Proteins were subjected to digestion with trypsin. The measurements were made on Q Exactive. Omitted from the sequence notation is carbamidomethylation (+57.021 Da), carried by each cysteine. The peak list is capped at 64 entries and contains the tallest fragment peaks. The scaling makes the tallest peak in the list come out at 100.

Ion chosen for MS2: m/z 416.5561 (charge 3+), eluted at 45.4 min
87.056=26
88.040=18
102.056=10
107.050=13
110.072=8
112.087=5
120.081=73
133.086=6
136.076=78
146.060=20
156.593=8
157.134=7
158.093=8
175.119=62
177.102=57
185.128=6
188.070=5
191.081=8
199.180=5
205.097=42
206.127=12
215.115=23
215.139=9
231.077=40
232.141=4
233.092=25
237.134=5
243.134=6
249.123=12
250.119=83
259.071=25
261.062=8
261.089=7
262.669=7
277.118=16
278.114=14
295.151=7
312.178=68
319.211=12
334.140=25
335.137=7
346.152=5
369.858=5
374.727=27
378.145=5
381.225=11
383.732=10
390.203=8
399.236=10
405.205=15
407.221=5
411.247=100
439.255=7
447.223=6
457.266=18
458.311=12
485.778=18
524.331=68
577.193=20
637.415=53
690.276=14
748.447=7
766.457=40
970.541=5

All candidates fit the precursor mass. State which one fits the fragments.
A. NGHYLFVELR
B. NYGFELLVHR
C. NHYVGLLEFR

Pick B, NYGFELLVHR. Totals of matched b and y ions: 1 for A, 16 for B and 1 for C.

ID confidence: 0.99
Identified fragments: 175.119 [y(1)]; 312.178 [y(2)]; 156.593 [y(2)^2+]; 411.247 [y(3)]; 206.127 [y(3)^2+]; 524.331 [y(4)]; 262.669 [y(4)^2+]; 637.415 [y(5)]; 319.211 [y(5)^2+]; 766.457 [y(6)]; 383.732 [y(6)^2+]; 457.266 [y(7)^2+]; 970.541 [y(8)]; 485.778 [y(8)^2+]; 278.114 [b(2)]; 335.137 [b(3)]; 158.093 [y(1)-NH3]; 295.151 [y(2)-NH3]; 748.447 [y(6)-H2O]; 374.727 [y(6)-H2O^2+]; 261.089 [b(2)-NH3]; 87.056 [a(1)]; 250.119 [a(2)]; 177.102 [GF-CO internal]; 205.097 [GF internal]; 215.139 [EL-CO internal]; 237.134 [VH internal]; 243.134 [EL internal]; 249.123 [FE-CO internal]; 277.118 [FE internal]; 334.140 [GFE internal]; 390.203 [FEL internal]; 447.223 [GFEL internal]; 102.056 [immonium E]; 110.072 [immonium H]; 112.087 [immonium R-NH3]; 120.081 [immonium F]; 136.076 [immonium Y]